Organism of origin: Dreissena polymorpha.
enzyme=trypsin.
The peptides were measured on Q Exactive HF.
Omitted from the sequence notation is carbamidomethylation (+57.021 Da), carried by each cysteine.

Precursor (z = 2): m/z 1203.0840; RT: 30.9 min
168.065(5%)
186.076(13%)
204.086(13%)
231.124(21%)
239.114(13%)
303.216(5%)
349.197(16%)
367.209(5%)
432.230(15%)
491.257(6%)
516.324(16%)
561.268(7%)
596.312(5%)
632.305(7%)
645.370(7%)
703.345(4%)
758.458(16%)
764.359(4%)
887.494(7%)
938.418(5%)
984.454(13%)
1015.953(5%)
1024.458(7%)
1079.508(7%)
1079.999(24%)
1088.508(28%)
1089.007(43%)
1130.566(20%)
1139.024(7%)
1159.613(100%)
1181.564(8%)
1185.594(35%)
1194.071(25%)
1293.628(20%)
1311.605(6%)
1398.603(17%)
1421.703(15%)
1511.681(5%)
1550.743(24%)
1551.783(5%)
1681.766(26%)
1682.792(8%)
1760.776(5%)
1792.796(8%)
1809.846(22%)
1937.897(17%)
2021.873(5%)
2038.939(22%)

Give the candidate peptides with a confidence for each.
TKHTQQMEQYNEELENVRK
How sure: 99%
Other candidates: nothing close

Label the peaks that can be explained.
internal HT (239.114) | y2 (303.216) | b3-H2O (349.197) | b3 (367.209) | y4 (516.324) | b5 (596.312) | y5 (645.370) | y6 (758.458) | y7 (887.494) | b8 (984.454) | y17-H2O(2+) (1079.508) | y17-NH3(2+) (1079.999) | y17(2+) (1088.508) | y17(2+) 13C (1089.007) | y9 (1130.566) | parent-H2O(2+) (1194.071) | y10 (1293.628) | y11 (1421.703) | y12 (1550.743) | y13 (1681.766) | b14 (1760.776) | y14-NH3 (1792.796) | y14 (1809.846) | y15 (1937.897) | y16 (2038.939)

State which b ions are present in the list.
b3, b5, b8 and b14.

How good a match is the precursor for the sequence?
Taking 1203.0793 as the calculated m/z, the error equals +3.9 ppm.